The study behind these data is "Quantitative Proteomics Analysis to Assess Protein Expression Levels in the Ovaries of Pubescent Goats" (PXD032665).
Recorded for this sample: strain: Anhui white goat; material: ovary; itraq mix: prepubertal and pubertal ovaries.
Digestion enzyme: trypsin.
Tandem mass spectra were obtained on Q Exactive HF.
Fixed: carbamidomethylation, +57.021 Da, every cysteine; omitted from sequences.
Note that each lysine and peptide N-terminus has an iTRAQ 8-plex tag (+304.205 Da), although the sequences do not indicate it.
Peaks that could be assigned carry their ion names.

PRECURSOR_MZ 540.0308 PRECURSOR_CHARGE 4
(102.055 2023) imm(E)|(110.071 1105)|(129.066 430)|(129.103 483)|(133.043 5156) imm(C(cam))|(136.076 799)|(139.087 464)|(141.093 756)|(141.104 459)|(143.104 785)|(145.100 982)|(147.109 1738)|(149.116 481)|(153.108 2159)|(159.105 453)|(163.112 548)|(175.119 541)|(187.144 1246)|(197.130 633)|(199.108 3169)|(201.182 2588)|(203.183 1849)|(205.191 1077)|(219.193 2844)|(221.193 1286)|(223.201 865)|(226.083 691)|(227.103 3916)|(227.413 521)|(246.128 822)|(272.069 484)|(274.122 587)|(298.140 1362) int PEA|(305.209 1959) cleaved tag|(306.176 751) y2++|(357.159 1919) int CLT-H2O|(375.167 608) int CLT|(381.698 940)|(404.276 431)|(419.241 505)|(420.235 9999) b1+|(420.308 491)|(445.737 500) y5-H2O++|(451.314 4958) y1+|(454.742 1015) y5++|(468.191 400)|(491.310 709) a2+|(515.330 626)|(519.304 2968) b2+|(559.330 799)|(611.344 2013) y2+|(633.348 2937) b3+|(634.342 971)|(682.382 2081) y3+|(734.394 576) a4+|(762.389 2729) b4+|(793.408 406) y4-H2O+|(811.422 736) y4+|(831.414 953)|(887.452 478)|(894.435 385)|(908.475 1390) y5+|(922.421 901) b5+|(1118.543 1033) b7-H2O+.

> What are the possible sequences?
DVNECLTIPEACK
How sure: 99%

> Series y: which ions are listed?
y1, y2, y3, y4 and y5.

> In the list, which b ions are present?
b1, b2, b3, b4 and b5.

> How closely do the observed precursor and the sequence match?
The theoretical m/z is 540.0340, which gives an error of -5.8 ppm.

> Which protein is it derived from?
EGF-containing fibulin-like extracellular matrix protein 2 (EFEMP2, A0A452EXQ1), residues 54 to 66.